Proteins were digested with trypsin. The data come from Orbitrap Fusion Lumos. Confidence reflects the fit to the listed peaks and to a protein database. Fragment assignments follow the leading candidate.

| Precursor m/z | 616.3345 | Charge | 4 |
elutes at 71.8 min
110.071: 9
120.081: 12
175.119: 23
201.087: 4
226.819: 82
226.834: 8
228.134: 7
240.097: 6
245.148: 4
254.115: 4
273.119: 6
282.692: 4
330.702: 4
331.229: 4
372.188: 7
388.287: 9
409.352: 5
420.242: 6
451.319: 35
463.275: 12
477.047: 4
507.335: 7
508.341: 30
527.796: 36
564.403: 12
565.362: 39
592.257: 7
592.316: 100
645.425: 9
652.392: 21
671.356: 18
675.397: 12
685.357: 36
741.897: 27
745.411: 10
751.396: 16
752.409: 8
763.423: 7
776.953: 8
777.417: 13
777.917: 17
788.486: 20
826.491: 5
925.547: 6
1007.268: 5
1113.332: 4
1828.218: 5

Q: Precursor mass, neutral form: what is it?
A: 2461.309 Da, the result of (m/z minus 1.00728) times 4.

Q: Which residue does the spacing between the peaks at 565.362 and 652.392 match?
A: A difference of 87.030 is observed; it matches serine (S), residue mass 87.032.

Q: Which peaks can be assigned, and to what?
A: 451.319 -> y1 | 508.341 -> y2 | 565.362 -> y3 | 652.392 -> y4 | 420.242 -> b1 | 675.397 -> b4 | 788.486 -> b5 | 925.547 -> b6 | 463.275 -> b6++ | 527.796 -> b7++ | 592.316 -> b8++ | 685.357 -> b9++ | 741.897 -> b10++ | 777.417 -> b11++ | 763.423 -> y5-NH3 | 201.087 -> int(AE) | 273.119 -> int(QSG) | 110.071 -> immonium H | 777.917 -> b11++ M+1

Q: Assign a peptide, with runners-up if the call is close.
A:
- [+304.2071]-DLAAIHEEWLAEQSGGK[+304.2071] (confidence 99%)

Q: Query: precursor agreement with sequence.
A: -0.4 ppm, based on a calculated m/z of 616.3347.

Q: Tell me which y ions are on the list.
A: y1, y2, y3 and y4.

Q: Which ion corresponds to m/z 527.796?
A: m/z 527.796 is b7++: the first 7 residues (DLAAIHE), charge 2+.